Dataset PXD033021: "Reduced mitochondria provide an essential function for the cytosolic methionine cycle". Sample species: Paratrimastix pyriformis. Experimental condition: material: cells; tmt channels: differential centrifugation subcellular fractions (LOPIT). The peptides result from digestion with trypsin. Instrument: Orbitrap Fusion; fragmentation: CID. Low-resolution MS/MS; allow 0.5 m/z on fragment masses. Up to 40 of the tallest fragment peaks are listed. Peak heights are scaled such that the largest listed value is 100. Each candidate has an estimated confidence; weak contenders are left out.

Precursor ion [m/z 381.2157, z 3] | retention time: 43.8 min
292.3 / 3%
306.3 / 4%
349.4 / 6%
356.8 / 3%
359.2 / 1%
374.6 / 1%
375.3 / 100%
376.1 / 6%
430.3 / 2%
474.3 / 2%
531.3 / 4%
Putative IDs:
* (tmt)-FPHTASPR (99%)
Modified residues: a TMT 6/10/11-plex tag on the N-terminus; Chemical formula: C49[13C]4H81N14[15N]O13; Calculated monoisotopic mass: 1140.6243 Da; Error: +0.9 ppm; Matched intensity: 93%; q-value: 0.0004; Measured neutral mass: 1140.625 Da; Residues the ladder does not order: F1-P2, S6-R8
Annotation: 306.3 b3^2 | 349.4 a1 | 356.8 b4^2 | 359.2 y3 | 375.3 prec-H2O^3 | 430.3 y4 | 474.3 b2 | 531.3 y5